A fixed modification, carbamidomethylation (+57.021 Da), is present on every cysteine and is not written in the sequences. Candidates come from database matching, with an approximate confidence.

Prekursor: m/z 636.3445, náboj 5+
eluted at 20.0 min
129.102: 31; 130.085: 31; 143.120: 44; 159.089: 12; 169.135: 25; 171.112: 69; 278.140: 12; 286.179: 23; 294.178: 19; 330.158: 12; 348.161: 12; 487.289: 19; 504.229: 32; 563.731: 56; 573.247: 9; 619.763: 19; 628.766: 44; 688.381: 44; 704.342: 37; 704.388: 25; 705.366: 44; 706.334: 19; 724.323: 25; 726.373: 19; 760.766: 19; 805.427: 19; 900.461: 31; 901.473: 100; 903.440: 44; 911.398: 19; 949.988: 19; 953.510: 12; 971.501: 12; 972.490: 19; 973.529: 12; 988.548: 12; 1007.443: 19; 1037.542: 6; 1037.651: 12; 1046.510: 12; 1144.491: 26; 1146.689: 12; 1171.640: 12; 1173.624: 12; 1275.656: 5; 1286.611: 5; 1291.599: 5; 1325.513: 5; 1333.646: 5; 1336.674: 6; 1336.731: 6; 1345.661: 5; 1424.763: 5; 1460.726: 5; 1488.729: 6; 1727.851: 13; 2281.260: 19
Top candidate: AVVLASHLGRPNGEKADKYSLAPVADELEK
Assignment confidence: 60%
Alternative assignments: none found
Observed mass: 3176.686 Da
Identified fragments:
  171.112 b2
  143.120 a2
  704.342 y6
  129.102 y1-H2O
  130.085 y1-NH3
  900.461 y8
  971.501 y9

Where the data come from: The proteins had been digested by trypsin. Instrument: TripleTOF 6600+.